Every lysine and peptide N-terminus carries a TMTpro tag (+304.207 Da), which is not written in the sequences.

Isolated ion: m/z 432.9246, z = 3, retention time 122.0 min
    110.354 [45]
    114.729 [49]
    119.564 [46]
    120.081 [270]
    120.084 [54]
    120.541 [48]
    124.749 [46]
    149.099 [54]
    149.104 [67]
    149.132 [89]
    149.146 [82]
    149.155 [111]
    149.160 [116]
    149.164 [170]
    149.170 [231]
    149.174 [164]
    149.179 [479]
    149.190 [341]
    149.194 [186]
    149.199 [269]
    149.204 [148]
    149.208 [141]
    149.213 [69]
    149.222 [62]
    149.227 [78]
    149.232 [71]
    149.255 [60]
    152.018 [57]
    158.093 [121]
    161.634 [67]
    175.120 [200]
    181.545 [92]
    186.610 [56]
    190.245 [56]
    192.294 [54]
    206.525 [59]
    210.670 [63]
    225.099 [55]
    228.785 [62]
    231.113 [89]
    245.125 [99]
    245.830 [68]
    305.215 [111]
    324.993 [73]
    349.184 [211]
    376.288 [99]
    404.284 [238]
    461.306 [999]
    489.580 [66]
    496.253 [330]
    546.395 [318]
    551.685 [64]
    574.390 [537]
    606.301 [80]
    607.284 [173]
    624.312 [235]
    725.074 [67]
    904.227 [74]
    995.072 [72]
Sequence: VGLVQFSSR
Probability correct: 99%
Elemental formula: C52[13C]7H98N14[15N]2O16 | Theoretical neutral mass: 1295.7522 Da | Intensity explained: 47% | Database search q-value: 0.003
Explained peaks: y1 175.120, y3 349.184, y4 496.253, y5 624.312, b1 404.284, b2 461.306, b3 574.390, y1-NH3 158.093, y2-NH3 245.125, y5-H2O 606.301, y5-NH3 607.284, a1 376.288, a3 546.395, F immonium 120.081, tag ion 305.215

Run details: Sampled organism(s): Mus musculus. The proteins underwent trypsin digestion. What were the spectra measured on? Orbitrap Fusion.